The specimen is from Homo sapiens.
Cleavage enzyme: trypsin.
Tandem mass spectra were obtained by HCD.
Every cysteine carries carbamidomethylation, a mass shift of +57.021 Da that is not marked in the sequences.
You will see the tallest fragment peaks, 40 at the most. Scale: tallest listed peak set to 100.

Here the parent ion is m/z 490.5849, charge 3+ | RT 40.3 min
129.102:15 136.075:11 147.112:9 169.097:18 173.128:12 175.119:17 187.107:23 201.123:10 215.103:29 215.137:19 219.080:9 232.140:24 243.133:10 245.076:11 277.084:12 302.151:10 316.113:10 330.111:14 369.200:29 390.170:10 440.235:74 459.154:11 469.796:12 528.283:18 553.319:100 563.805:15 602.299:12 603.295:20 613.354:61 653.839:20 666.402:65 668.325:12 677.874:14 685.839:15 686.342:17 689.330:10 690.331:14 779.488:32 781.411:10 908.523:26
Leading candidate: VDEAM(ox)ELIIAHGR - near certain
Modified residues: oxidation on M5 | Chemical formula: C62H104N18O21S | Precursor error: -1.0 ppm | Source protein: E3 ubiquitin-protein ligase UBR5 (UBR5, O95071) | Location: 2442-2454 | Species: Homo sapiens
Ion assignments:
| m/z | ion |
|---|---|
| 553.319 | y5 |
| 440.235 | y4 |
| 666.402 | y6 |
| 779.488 | y7 |
| 369.200 | y3 |
| 215.103 | b2 |
| 908.523 | y8 |
| 232.140 | y2 |
| 187.107 | a2 |
| 653.839 | y12-CH4SO(2+) |
| 215.137 | int(EL-CO) |
| 528.283 | y9(2+) |
| 175.119 | y1 |
| 686.342 | y12(2+) M+1 |
| 563.805 | y10(2+) |
| 685.839 | y12(2+) |
| 277.084 | int(M(ox)E) |
| 245.076 | int(DE) |
| 243.133 | int(EL) |
| 390.170 | int(M(ox)EL) |
| 316.113 | int(DEA) |
| 219.080 | int(AM(ox)) |